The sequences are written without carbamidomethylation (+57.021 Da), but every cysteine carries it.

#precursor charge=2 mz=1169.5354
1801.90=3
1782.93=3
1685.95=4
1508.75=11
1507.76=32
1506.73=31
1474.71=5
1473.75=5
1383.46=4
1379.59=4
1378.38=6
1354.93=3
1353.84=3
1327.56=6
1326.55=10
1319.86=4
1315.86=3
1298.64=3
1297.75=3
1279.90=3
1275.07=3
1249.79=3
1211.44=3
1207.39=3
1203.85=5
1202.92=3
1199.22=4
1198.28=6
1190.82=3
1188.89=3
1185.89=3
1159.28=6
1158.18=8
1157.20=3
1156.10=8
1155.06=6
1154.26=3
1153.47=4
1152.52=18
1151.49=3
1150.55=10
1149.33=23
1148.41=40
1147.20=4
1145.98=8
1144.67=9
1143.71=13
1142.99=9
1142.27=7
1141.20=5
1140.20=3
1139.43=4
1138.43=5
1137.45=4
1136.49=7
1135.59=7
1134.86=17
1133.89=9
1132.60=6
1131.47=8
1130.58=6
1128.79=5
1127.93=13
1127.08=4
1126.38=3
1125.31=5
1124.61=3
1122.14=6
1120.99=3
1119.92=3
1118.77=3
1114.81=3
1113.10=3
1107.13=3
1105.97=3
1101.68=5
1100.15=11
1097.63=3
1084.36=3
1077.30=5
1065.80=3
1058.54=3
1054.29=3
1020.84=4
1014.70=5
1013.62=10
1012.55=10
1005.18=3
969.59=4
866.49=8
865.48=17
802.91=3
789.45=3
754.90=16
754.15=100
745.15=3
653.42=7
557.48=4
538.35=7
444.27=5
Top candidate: (carb)-GMVLLCDPPYHFPDDLSYR [85%]
Formula: C105H152N26O31S2
Theoretical neutral mass: 2337.0558 Da
Protein match: Contactin-1 (Cntn1, P12960)
Residues: 153-171
Protein's organism: Mus musculus
Matched peaks: {"444.27": "b4", "538.35": "y4", "557.48": "b5", "653.42": "y5", "754.15": "y12²⁺", "865.48": "y7", "866.49": "y7 13C", "1012.55": "y8", "1131.47": "y9-H2O", "1326.55": "b11", "1327.56": "b11 13C", "1473.75": "b12", "1474.71": "b12 13C", "1506.73": "y12", "1507.76": "y12 13C", "1685.95": "b14", "1782.93": "b15-H2O"}

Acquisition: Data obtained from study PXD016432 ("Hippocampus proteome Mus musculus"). Sample origin: Mus musculus. Proteolytic enzyme: trypsin. Acquisition: CID on Orbitrap Fusion ETD. Low-resolution MS/MS; allow 0.5 m/z on fragment masses.